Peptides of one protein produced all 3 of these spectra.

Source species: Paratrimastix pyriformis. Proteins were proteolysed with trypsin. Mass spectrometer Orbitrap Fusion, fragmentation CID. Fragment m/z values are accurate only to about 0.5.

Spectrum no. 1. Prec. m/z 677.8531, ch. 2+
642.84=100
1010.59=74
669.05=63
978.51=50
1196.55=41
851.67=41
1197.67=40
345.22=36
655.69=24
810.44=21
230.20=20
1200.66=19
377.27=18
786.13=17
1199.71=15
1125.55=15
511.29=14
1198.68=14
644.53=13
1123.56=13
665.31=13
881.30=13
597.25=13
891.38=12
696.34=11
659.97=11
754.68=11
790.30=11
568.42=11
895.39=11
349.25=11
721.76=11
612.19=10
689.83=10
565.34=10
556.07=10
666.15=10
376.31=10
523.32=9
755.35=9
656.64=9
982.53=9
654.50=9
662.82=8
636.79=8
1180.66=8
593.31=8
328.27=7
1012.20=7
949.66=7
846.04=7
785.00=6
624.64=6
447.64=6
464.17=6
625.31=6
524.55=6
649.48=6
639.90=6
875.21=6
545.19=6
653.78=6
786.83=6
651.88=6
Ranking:
1) (tmt)-FSTMNAELGR (secure)
Ion assignments: 345.22 = y3, 545.19 = y5, 790.30 = y7, 891.38 = y8, 978.51 = y9, 377.27 = b1, 464.17 = b2, 565.34 = b3, 696.34 = b4, 810.44 = b5, 881.30 = b6, 1010.59 = b7, 1123.56 = b8, 1180.66 = b9, 328.27 = y3-NH3, 349.25 = a1, 982.53 = a7, 669.05 = precursor-H2O^2

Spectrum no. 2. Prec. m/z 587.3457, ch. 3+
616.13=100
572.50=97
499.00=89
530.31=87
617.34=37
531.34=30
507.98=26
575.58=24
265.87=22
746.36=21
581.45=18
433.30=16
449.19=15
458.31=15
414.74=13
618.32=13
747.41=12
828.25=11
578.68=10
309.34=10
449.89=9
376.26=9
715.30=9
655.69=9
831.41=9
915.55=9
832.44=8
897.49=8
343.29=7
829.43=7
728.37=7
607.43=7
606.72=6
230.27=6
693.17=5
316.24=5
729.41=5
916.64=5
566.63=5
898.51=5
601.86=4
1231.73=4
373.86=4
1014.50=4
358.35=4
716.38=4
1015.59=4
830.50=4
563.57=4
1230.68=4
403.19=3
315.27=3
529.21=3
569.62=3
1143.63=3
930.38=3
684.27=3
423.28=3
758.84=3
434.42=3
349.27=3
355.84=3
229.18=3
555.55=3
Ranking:
1) (tmt)-TPTSVLSVESPGK(tmt) (secure)
Ion assignments: 376.26 = y1, 433.30 = y2, 530.31 = y3, 265.87 = y3^2, 617.34 = y4, 309.34 = y4^2, 746.36 = y5, 373.86 = y5^2, 423.28 = y6^2, 1231.73 = y10, 529.21 = b3, 915.55 = b7, 1014.50 = b8, 507.98 = b8^2, 1143.63 = b9, 572.50 = b9^2, 1230.68 = b10, 728.37 = y5-H2O, 897.49 = b7-H2O, 449.19 = b7-H2O^2, 499.00 = b8-H2O^2, 616.13 = b10^2 or y10^2, 715.30 = b5 or y12^2, 581.45 = precursor-H2O^3, 434.42 = y2+i, 531.34 = y3+i, 618.32 = y4+i, 747.41 = y5+i, 898.51 = b7-H2O+i, 916.64 = b7+i

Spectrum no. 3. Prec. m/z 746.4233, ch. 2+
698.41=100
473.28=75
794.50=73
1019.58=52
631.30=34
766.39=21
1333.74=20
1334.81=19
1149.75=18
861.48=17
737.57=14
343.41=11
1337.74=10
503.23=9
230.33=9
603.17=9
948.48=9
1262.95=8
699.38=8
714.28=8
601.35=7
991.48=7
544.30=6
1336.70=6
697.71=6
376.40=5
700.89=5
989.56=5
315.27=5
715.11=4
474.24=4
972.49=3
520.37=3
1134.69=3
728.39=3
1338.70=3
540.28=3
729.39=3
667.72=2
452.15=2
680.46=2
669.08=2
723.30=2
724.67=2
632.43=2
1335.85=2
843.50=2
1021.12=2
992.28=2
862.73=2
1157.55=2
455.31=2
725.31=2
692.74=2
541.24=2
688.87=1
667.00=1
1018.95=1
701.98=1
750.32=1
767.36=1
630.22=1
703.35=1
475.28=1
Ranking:
1) (tmt)-LC(cam)QYPGAPK(tmt) (secure)
Ion assignments: 376.40 = y1, 473.28 = y2, 544.30 = y3, 601.35 = y4, 698.41 = y5, 861.48 = y6, 989.56 = y7, 1149.75 = y8, 343.41 = b1, 503.23 = b2, 631.30 = b3, 794.50 = b4, 948.48 = b6, 1019.58 = b7, 455.31 = y2-H2O, 680.46 = y5-H2O, 972.49 = y7-NH3, 315.27 = a1, 766.39 = a4, 991.48 = a7, 737.57 = precursor-H2O^2, 474.24 = y2+i, 632.43 = b3+i, 699.38 = y5+i

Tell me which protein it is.
Root hair defective 3 gtp-binding protein (PAPYR_8142, A0ABQ8UDQ5).

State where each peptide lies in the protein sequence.
FSTMNAELGR (90-99), TPTSVLSVESPGK (142-154), LCQYPGAPK (226-234).

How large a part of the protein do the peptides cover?
32 of 452 residues, which is 7%.